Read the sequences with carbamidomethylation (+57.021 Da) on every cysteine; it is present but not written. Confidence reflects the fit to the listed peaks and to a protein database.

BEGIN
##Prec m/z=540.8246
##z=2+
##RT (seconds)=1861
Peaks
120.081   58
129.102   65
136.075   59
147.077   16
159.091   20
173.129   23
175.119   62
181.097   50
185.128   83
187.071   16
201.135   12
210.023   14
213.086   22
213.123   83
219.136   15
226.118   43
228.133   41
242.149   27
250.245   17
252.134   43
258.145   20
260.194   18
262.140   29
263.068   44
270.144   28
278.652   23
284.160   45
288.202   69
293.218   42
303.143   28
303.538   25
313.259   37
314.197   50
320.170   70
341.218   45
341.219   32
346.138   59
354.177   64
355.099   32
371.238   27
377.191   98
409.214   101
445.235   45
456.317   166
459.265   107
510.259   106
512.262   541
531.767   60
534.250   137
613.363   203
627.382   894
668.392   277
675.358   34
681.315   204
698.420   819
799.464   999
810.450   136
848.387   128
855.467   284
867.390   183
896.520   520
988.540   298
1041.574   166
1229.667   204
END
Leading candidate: LAPTAPLEIR - confident, 99%
Chemical formula: C49H85N13O14
Precursor mass error: +0.7 ppm
Cleavages seen: 6 of 9
Species: Chlamydomonas reinhardtii
Order not fixed by the main ion series: L1-A2, P6-E8
Identified fragments: 175.119 -> y1 | 185.128 -> b2 | 252.134 -> int(APT-H2O) | 270.144 -> int(APT) | 288.202 -> y2 | 314.197 -> y5²⁺ | 627.382 -> y5 | 698.420 -> y6 | 799.464 -> y7 | 896.520 -> y8

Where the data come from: This sample is of Chlamydomonas reinhardtii origin. Recorded for this sample: material: cells, membrane-enriched pellet; treatment: control (UV-B blocked); time: 16 h; medium: High Salt Medium. The peptides come from proteins digested with trypsin. Instrument used: Q Exactive HF.